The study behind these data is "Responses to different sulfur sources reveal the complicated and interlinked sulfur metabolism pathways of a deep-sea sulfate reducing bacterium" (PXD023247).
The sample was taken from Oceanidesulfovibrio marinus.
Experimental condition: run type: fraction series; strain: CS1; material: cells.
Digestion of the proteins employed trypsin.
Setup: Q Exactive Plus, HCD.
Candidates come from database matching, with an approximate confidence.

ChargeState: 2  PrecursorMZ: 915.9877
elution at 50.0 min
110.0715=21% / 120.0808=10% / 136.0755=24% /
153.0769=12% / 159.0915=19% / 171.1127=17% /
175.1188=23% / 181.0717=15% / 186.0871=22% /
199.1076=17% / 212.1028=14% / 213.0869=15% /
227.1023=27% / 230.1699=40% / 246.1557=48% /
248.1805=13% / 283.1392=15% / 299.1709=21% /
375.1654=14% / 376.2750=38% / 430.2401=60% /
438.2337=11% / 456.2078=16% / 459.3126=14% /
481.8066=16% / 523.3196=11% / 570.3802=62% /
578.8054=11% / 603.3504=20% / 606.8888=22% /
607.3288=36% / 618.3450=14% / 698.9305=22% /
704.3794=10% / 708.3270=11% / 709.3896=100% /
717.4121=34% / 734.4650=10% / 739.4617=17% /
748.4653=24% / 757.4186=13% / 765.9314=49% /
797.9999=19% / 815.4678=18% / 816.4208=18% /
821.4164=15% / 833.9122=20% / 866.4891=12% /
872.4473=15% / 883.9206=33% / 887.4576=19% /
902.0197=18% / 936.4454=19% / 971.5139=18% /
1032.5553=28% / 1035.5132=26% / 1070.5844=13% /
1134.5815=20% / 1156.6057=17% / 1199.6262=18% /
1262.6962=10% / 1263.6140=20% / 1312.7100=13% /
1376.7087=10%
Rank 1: VGIGQLEVVDLSM[+15.9949]LDAR (probable)
Molecular formula: C78H135N21O27S
Mass error: +2.8 ppm
Explained intensity: 21%
Bond coverage: 9 of 16
Protein match: inorganic diphosphatase (DQK91_20870, A0A6M4XCM7)
Organism: Oceanidesulfovibrio marinus
Measured neutral mass: 1829.961 Da
Order not fixed by the main ion series: V1-Q5, S12-D15
Marked peaks:
m/z 246.1557: y2
m/z 1035.5132: y9
m/z 175.1188: y1
m/z 1263.6140: y11
m/z 1134.5815: y10
m/z 936.4454: y8
m/z 1199.6262: y11-CH4SO
m/z 971.5139: y9-CH4SO
m/z 872.4473: y8-CH4SO
m/z 821.4164: y7
m/z 1312.7100: y12-CH4SO
m/z 1070.5844: y10-CH4SO
m/z 757.4186: y7-CH4SO
m/z 708.3270: y6
m/z 438.2337: b5-NH3
m/z 1376.7087: y12